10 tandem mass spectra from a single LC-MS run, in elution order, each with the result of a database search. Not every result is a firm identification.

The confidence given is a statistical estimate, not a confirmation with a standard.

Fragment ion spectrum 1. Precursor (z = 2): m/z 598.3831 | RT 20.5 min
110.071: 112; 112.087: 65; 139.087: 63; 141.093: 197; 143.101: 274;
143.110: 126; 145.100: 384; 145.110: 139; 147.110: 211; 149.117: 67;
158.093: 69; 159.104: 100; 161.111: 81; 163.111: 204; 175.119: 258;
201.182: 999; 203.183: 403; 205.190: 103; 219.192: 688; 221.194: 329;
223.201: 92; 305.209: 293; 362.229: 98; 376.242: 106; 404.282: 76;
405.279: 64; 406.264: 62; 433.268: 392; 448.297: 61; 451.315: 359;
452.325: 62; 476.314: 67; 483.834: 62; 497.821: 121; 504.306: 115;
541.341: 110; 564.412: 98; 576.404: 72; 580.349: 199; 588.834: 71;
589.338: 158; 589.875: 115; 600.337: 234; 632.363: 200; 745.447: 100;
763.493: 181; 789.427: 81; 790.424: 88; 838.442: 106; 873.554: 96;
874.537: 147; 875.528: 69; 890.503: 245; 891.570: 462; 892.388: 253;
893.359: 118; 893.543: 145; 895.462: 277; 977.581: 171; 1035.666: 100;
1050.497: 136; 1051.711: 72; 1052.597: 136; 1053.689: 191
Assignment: (itraq8)-AGGAALK(itraq8) (prob. 45%)
Annotation:
cleaved tag: 305.209
b2: 433.268
y1: 451.315
b5: 632.363
b6: 745.447
y5: 763.493

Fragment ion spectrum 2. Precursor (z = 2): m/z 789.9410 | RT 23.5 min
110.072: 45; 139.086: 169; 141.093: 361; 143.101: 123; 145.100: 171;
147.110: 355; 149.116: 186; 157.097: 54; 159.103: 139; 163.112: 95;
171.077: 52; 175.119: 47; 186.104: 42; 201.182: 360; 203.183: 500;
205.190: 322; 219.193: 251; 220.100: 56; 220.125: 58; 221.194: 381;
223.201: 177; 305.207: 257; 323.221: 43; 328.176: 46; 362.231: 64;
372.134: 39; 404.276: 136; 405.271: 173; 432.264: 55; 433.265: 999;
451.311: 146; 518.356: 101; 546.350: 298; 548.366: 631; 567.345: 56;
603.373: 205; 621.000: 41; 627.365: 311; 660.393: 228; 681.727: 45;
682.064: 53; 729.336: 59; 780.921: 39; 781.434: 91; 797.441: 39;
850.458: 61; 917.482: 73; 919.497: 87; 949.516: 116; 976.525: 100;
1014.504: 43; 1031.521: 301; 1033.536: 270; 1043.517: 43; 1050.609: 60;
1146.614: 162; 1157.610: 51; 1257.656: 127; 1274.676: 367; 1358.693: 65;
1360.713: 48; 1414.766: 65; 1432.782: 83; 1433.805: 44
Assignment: (itraq8)-QIGGPC(cam)NPK(itraq8) (prob. 90%)
Theoretical neutral mass: 1577.8809 Da; Matched intensity: 38%; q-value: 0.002; Protein: CDGSH iron-sulfur domain-containing protein 2 homologue (C7M84_000730, A0A423TVL8); Residues: 96-104; Species: Penaeus vannamei; Order taken from the database: P5-C6
Annotation:
internal PC(cam)N: 372.134
a1: 405.271
b1: 433.265
y1: 451.311
a2: 518.356
b2: 546.350
y2: 548.366
b3: 603.373
b4: 660.393
prec-NH3^2: 781.434
b6: 917.482
y5: 919.497
y6: 976.525
b7-NH3: 1014.504
b7: 1031.521
y7: 1033.536
y8: 1146.614

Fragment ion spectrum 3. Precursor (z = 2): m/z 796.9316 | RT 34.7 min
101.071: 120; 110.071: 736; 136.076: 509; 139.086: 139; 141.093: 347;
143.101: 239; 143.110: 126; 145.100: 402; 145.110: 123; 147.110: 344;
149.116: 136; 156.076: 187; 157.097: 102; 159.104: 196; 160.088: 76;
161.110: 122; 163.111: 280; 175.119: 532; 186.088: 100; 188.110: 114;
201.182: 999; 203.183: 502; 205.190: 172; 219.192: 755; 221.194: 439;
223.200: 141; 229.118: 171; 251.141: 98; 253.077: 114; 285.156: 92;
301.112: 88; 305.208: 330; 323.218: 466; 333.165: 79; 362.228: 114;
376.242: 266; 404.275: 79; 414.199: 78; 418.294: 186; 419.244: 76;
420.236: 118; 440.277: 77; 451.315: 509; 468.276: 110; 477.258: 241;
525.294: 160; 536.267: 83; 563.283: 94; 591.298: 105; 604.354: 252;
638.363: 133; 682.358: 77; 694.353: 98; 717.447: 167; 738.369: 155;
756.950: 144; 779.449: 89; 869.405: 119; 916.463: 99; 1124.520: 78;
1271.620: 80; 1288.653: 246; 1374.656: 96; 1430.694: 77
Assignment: (itraq8)-GDNFMSSVK(itraq8) (prob. 80%)
Annotation:
cleaved tag: 305.208
b1: 362.228
y5-H2O^2: 419.244
y1: 451.315
b2: 477.258
b3: 591.298
b4: 738.369
b5: 869.405
b8-H2O: 1124.520

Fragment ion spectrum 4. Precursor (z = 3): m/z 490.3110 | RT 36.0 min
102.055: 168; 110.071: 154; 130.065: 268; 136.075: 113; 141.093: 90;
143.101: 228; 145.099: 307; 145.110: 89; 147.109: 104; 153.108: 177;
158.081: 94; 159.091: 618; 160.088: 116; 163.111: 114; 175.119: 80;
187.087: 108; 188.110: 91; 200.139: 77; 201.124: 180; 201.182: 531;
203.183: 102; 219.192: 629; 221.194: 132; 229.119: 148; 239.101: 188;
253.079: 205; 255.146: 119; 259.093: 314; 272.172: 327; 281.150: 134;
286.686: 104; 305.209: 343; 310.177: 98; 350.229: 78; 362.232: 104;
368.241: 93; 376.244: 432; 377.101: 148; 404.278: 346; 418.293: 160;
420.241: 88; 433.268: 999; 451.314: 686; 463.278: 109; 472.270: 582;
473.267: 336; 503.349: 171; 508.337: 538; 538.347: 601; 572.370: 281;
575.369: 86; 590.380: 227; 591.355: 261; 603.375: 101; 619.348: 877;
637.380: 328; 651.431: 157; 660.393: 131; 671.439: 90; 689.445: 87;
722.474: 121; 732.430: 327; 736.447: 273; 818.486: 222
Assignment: (itraq8)-VVSVEISK(itraq8) (prob. 95%)
Theoretical neutral mass: 1467.9122 Da; Matched intensity: 22%; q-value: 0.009; Protein: Myelinprotein expression factor (C7M84_020322, A0A3R7LQP9); Residues: 121-128; Species: Penaeus vannamei; Order taken from the database: none
Annotation:
imm(E): 102.055
cleaved tag: 305.209
b1: 404.278
y1: 451.314
b2: 503.349
y2: 538.347
b3-H2O: 572.370
b3: 590.380
y3: 651.431
b4-H2O: 671.439
b4: 689.445
b5: 818.486

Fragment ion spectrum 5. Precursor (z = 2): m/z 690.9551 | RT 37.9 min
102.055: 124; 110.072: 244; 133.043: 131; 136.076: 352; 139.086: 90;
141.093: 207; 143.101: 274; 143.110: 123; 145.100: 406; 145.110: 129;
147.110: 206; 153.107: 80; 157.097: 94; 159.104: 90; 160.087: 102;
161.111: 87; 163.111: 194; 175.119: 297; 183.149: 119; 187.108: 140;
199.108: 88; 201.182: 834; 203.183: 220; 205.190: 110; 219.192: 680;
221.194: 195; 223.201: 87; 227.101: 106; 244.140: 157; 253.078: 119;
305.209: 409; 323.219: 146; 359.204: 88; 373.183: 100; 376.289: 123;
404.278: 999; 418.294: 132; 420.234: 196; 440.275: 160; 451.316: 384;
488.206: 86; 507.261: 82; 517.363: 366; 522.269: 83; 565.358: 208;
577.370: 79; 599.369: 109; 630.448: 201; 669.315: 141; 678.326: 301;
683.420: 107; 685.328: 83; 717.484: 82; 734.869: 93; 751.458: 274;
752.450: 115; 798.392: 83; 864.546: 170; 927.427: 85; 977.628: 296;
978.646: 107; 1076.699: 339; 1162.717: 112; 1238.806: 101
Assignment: (itraq8)-VLLSVNK(itraq8) (prob. 80%)
Annotation:
cleaved tag: 305.209
a1: 376.289
b1: 404.278
y1: 451.316
b2: 517.363
y2: 565.358
b3: 630.448
b4: 717.484
y4: 751.458
y5: 864.546
y6: 977.628

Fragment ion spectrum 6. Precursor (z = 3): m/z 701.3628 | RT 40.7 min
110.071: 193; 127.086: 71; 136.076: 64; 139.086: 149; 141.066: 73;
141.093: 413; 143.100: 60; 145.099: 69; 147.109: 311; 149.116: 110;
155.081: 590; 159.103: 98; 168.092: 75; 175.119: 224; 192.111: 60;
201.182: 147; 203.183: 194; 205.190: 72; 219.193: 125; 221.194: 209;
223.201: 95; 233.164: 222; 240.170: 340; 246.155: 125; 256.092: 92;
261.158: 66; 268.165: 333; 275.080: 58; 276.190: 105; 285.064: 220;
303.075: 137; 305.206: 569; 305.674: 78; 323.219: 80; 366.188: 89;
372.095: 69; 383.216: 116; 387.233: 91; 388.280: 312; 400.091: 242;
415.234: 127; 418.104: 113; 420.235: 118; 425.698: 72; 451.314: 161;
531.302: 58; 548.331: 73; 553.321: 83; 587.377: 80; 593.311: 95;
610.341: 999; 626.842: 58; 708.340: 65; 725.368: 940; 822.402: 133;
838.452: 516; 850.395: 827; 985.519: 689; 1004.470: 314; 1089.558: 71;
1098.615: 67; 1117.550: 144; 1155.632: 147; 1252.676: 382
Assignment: none found

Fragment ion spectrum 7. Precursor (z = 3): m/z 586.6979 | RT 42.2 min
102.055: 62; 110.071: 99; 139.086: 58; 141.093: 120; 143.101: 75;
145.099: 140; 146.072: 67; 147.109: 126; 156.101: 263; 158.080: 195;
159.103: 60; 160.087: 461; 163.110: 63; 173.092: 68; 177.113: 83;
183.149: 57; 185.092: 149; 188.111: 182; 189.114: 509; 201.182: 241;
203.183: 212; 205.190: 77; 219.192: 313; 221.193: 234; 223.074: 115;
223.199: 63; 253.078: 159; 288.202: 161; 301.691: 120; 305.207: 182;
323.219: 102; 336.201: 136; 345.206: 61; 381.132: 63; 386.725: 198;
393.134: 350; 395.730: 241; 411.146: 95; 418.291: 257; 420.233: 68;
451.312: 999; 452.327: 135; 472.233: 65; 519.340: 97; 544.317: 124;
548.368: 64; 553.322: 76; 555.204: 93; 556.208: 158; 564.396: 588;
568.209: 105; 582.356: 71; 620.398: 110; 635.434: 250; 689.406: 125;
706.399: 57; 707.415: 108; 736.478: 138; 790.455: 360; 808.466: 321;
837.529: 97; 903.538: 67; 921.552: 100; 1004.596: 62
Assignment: (itraq8)-LTTSTLTTALK(itraq8) (prob. 99%)
Theoretical neutral mass: 1757.0760 Da; Matched intensity: 35%; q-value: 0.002; Protein: Putative serine proteinase inhibitor (C7M84_019181, A0A3R7SIW3); Residues: 288-298; Species: Penaeus vannamei; Order taken from the database: none
Annotation:
b1: 418.291
y1: 451.312
b2: 519.340
y2: 564.396
b3: 620.398
y3: 635.434
b4-H2O: 689.406
b4: 707.415
y4: 736.478
b5-H2O: 790.455
b5: 808.466
y5: 837.529
b6-H2O: 903.538
b6: 921.552
b7-H2O: 1004.596

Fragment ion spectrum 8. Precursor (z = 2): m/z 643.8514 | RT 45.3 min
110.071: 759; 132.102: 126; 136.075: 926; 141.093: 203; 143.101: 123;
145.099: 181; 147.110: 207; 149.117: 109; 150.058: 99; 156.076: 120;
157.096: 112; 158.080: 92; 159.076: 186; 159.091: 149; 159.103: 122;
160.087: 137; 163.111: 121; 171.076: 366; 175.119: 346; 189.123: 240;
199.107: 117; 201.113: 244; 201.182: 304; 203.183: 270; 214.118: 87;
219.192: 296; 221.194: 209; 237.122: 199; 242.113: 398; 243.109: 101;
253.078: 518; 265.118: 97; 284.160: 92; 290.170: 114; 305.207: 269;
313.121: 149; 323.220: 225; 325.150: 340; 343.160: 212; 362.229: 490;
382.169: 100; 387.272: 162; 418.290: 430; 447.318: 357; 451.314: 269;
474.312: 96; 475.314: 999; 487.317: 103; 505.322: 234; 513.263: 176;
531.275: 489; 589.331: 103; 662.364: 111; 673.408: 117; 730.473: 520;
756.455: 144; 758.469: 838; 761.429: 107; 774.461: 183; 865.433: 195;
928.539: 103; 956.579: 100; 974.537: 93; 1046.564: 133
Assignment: unidentified

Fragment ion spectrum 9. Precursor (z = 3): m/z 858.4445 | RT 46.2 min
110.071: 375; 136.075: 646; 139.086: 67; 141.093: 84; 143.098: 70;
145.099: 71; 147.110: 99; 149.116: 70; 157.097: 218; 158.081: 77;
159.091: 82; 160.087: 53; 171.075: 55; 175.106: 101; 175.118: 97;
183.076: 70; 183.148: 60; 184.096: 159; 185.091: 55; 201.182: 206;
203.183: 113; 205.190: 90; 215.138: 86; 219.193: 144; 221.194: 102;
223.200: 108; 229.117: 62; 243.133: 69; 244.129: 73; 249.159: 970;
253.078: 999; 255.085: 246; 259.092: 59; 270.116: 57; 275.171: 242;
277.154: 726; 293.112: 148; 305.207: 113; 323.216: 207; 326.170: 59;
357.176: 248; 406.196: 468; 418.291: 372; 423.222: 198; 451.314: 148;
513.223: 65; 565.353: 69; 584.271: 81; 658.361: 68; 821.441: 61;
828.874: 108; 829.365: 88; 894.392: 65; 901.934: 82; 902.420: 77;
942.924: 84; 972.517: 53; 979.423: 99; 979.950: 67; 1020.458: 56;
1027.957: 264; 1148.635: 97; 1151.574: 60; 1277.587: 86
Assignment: (itraq8)-LQYSPEEHHDVIGELFVTR (prob. 45%)
Annotation:
imm(H): 110.071
imm(Y): 136.075
y1: 175.118
cleaved tag: 305.207
b1: 418.291
y7: 821.441
b7: 1151.574

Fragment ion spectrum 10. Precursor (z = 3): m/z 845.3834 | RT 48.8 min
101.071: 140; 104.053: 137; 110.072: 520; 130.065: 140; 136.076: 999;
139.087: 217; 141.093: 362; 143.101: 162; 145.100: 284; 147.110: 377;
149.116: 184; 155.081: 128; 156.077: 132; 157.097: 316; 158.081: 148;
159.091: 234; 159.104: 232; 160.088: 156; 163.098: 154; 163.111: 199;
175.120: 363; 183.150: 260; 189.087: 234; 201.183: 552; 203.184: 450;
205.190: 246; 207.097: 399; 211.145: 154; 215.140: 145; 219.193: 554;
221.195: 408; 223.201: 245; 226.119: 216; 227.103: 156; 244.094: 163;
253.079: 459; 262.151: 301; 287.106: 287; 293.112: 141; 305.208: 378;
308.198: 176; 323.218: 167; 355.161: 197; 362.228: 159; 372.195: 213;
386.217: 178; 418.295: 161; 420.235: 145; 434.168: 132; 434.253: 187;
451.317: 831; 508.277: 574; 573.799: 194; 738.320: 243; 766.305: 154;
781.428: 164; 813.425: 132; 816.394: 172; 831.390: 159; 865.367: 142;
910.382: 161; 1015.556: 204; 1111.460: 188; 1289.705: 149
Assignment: unassigned

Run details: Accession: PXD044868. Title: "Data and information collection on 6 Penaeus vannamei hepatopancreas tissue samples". Sample from Penaeus vannamei. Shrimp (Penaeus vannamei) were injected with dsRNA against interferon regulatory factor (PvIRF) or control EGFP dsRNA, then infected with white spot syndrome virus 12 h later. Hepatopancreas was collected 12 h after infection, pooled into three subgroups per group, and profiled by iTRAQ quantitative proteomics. Sample conditions: material: hepatopancreas; treatment: white spot syndrome virus infection; time: 12 h post infection. Cleaved with trypsin. The experiment used Q Exactive HF as its mass spectrometer.